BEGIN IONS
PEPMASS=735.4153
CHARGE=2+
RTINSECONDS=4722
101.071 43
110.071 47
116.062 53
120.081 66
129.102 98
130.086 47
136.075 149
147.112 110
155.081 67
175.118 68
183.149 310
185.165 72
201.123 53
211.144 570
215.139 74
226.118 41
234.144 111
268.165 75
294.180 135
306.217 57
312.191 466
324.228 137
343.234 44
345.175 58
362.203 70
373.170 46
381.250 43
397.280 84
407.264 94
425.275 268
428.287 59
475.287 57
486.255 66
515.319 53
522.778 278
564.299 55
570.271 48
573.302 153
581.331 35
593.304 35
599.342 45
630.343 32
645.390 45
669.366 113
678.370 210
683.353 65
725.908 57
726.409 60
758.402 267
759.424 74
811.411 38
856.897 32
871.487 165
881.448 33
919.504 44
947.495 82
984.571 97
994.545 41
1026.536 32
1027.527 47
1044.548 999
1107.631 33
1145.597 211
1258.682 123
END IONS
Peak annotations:
| m/z | ion |
|---|---|
| 147.112 | y1 +K |
| 428.287 | y4 +PAI |
| 515.319 | y5 +S |
| 630.343 | y6 +D |
| 758.402 | y8 +GA |
| 871.487 | y9 +L |
| 984.571 | y10 +L |
| 373.170 | b4 |
| 486.255 | b5 +L |
| 599.342 | b6 +L |
| 129.102 | y1-H2O |
| 130.086 | y1-NH3 |
| 155.081 | b2-H2O |
| 226.118 | b3-H2O |
| 581.331 | b6-H2O |
| 345.175 | a4 |
| 726.409 | prec-H2O++ |
Peptide matches:
* ATAELLLGADSPAIK 0.99
Calculated mass: 1468.8137 Da
Precursor mass error: +1.6 ppm
Share of listed intensity explained: 18%
Cleavages seen: 8 of 14
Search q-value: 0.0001
Neutral mass: 1468.816 Da
Probable second peptide in the scan: IPLTPGMNGLIQSK, charge 2, m/z 734.91; its peaks: b2 211.144, y2 234.144, b3 324.228, y3 362.203, b4 425.275, y4 475.287, y6 645.390, b9 881.448, y9 947.495, y10 1044.548, y11 1145.597, y12 1258.682

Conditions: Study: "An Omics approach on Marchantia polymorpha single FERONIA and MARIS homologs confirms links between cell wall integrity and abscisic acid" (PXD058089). Material from Marchantia polymorpha was analysed. Conditions of this sample: run type: fraction series; material: thallus with rhizoids; pooled conditions: Tak-1, Tak-2, Mpfer-1, Mpmri-1; extract: strong cation exchange fractionation; fraction: SCX fraction 8. Digestion of the proteins employed trypsin. The instrument was Q Exactive Plus, and the fragmentation method was HCD.